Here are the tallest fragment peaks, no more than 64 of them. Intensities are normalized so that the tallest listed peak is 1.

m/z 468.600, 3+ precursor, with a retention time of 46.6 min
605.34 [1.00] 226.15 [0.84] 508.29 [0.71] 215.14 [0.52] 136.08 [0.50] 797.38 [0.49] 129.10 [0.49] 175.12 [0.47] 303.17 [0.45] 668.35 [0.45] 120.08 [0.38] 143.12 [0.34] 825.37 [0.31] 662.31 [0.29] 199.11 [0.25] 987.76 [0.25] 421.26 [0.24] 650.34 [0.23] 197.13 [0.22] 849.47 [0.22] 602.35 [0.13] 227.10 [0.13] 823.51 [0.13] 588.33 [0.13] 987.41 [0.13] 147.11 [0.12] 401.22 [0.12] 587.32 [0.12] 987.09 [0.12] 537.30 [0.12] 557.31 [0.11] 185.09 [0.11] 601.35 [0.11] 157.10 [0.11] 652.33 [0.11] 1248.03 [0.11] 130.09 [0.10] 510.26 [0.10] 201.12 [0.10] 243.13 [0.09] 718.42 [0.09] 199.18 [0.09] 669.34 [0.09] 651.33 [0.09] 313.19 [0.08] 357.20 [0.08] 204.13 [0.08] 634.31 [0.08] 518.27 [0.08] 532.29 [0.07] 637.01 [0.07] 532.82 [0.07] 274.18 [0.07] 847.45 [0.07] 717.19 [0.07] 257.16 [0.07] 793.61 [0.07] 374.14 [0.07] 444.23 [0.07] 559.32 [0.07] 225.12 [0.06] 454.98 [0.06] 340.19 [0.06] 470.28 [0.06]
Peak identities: y1 +R 175.12, y2 +V 274.18, y3 +F 421.26, y4 +S 508.29, y5 +P 605.34, y5++ 303.17, y6 +L 718.42, y7 +M 849.47, y2-NH3 257.16, y5-H2O 587.32, b6-NH3 669.34, int. KMLP 470.28, imm. F 120.08
Putative IDs:
  [Carbamyl]-NAVVKMLPSFVR (prob. 0.99)
Formula: C63H106N18O16S | Theoretical neutral mass: 1402.7755 Da | Cleavages seen: 7 of 11 | Protein: Hexokinase-1 (HK1, P19367) | Measured neutral mass: 1402.778 Da

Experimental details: The specimen is from Homo sapiens. Note that fragmentation was by HCD.